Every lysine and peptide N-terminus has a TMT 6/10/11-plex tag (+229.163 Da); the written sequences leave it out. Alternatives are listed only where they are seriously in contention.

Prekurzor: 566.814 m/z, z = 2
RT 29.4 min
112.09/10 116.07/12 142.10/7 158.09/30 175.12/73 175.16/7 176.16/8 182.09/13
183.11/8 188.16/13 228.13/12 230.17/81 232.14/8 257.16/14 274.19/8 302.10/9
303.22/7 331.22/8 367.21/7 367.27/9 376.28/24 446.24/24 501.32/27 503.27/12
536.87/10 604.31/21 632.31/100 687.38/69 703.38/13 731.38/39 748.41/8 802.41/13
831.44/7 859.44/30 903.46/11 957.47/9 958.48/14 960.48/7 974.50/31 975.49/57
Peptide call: TDGEVQVR, near certain
Modifications: only the fixed ones
Elemental formula: C44[13C]4H82N13[15N]O17
Theoretical neutral mass: 1131.6087 Da
Intensity explained: 70%
Cleavages seen: 7 of 7
Source protein: Transport and Golgi organization protein 6 homolog (TANGO6, Q9C0B7)
Location: 1009-1016
Species: Homo sapiens
Measured neutral mass: 1131.613 Da
Identified fragments: {"y1": 175.12, "y2": 274.19, "y4": 501.32, "y6": 687.38, "y7": 802.41, "b1": 331.22, "b2": 446.24, "b3": 503.27, "b4": 632.31, "b5": 731.38, "b6": 859.44, "y1-NH3": 158.09, "y2-NH3": 257.16, "a1": 303.22, "a4": 604.31, "a5": 703.38, "a6": 831.44, "int. VQ": 228.13, "int. DGE": 302.10, "imm R-NH3": 112.09, "cleaved tag": 230.17}

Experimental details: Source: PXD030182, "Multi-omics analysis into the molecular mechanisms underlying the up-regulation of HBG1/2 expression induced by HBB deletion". Organism(s): Homo sapiens. Experimental condition: strain: HUDEP2; material: cells; mixed conditions: wild type and HBB knockout. The digestion used trypsin. The spectra come from LTQ Orbitrap, and fragmentation was by HCD.